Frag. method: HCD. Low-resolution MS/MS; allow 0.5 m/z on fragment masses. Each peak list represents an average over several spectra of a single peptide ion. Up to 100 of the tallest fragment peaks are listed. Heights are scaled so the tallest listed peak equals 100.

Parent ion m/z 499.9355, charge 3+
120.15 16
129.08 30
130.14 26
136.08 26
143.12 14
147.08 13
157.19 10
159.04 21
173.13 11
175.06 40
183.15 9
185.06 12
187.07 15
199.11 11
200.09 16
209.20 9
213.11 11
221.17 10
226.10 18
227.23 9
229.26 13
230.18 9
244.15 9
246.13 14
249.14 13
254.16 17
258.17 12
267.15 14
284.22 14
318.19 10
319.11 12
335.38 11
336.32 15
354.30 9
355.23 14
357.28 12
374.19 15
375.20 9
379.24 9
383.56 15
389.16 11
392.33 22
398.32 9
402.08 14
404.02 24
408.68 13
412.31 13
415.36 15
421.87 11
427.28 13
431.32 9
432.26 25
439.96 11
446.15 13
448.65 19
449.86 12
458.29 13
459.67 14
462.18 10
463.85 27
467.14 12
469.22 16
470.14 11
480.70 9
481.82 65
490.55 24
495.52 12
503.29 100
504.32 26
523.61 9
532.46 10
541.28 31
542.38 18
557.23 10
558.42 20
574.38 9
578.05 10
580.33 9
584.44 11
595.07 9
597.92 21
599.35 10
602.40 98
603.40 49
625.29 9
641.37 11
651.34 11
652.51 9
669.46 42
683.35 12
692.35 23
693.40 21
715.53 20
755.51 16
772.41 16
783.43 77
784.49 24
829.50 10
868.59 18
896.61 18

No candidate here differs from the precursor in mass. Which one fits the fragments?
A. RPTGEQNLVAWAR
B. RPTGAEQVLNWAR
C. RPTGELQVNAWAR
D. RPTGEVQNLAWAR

Which one? A, RPTGEQNLVAWAR. Matching b and y ions: 18 for A, 7 for B, 8 for C and 8 for D.

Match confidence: 99%
Peak assignments: {"157.19": "y1-H2O", "159.04": "W immonium", "175.06": "y1", "246.13": "y2", "254.16": "b2", "335.38": "b6(2+)", "355.23": "b3", "392.33": "b7(2+)", "412.31": "b4", "415.36": "y7(2+)", "432.26": "y3", "503.29": "y4", "504.32": "y4 isotope", "541.28": "b5", "602.40": "y5", "603.40": "y5 isotope", "669.46": "b6", "715.53": "y6", "783.43": "b7", "784.49": "b7 isotope", "829.50": "y7"}